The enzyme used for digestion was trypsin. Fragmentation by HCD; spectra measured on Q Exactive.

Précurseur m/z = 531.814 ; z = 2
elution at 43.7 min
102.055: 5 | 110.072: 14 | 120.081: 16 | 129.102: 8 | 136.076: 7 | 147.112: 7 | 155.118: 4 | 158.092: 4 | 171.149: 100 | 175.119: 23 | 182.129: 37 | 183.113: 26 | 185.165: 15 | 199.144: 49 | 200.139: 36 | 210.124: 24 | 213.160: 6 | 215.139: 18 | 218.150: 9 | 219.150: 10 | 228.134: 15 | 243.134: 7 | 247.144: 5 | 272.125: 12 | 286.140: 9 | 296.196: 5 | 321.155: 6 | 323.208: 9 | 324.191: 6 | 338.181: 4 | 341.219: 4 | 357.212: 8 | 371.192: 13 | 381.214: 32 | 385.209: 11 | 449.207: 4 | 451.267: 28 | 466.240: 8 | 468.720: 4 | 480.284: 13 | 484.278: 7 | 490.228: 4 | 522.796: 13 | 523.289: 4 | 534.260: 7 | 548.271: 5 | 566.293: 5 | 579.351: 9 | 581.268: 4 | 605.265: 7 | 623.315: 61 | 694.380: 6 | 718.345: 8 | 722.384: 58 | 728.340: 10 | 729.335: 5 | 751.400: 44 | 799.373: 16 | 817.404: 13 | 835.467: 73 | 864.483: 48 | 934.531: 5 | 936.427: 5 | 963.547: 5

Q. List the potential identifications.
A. VVIGDVVYAK
Est. probability: 0.99

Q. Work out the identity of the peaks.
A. y1 (147.11); y2 (218.15); y3 (381.21); y4 (480.28); y5 (579.35); y6 (694.38); y7 (751.40); y8 (864.48); y9 (963.55); b2 (199.14); b5 (484.28); y1-18 (129.10); y2-18 (200.14); a2 (171.15); internal-GDV (272.13); internal-IGD (286.14); internal-GDVV (371.19); internal-VIGD (385.21); imm(Y) (136.08)

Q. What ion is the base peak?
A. At m/z 171.149: a2, corresponding to the first 2 residues (VV), charge 1+, minus CO.